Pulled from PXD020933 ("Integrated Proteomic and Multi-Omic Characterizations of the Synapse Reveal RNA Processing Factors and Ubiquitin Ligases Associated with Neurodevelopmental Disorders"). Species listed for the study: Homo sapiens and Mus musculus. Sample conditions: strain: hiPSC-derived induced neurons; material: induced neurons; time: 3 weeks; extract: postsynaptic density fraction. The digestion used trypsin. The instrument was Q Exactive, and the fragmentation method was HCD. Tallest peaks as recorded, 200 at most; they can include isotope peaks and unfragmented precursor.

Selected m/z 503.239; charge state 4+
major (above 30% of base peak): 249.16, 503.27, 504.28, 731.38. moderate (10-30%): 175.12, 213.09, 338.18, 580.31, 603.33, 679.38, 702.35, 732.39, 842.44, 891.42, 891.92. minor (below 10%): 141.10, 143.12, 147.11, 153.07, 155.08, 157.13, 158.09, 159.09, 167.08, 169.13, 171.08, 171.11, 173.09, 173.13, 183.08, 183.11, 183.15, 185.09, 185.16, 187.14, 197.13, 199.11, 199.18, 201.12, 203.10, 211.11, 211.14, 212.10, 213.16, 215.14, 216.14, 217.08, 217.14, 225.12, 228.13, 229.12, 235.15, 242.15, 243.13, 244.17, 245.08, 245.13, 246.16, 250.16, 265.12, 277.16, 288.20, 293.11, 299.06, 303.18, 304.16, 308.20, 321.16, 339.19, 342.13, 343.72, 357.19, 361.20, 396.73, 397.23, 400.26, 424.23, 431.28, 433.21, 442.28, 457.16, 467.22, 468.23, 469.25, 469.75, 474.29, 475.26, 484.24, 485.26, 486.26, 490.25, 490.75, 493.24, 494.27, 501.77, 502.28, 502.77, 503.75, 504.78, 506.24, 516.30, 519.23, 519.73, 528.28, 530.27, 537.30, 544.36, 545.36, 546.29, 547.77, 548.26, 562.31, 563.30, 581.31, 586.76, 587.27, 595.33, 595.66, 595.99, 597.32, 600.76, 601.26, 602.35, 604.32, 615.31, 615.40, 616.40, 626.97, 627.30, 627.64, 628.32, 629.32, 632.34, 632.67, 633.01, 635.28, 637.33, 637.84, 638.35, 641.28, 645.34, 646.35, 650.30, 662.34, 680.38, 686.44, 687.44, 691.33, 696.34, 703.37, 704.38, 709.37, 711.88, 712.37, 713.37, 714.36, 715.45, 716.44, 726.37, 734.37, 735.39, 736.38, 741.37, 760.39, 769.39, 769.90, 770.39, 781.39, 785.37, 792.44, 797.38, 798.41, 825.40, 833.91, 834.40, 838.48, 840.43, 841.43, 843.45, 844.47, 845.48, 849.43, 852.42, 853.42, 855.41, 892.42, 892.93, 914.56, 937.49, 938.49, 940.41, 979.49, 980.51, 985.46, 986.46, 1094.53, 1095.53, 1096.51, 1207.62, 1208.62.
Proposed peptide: MPDEDSKIDHYVLEYR (99%)
Modified residues: none
Precursor neutral mass: 2008.927 Da
Stretches of unproven order: S6-K7
Peak identities:
- y1-NH3, 158.09
- y1, 175.12
- y2-NH3, 321.16
- y2, 338.18
- y2 13C, 339.19
- PDE internal, 342.13
- PDED internal, 457.16
- y3, 467.22
- y7 2+, 490.25
- y7 2+ 13C, 490.75
- y8 2+, 547.77
- y4, 580.31
- y4 13C, 581.31
- y9 2+, 604.32
- y15 3+, 626.97
- y15 3+ 13C, 627.30
- y15 3+ 13C2, 627.64
- y5-NH3, 662.34
- y5, 679.38
- y5 13C, 680.38
- y11-NH3 2+, 703.37
- y11 2+, 711.88
- y11 2+ 13C, 712.37
- y12-H2O 2+, 760.39
- y12 2+, 769.39
- y12 2+ 13C, 769.90
- y12 2+ 13C2, 770.39
- y13-NH3 2+, 825.40
- y13 2+, 833.91
- y6, 842.44
- y6 13C, 843.45
- y14 2+, 891.42
- y14 2+ 13C, 891.92
- y14 2+ 13C2, 892.42
- y14 2+ 13C3, 892.93
- y7, 979.49
- y8, 1094.53
- y8 13C, 1095.53
- y9, 1207.62
- y9 13C, 1208.62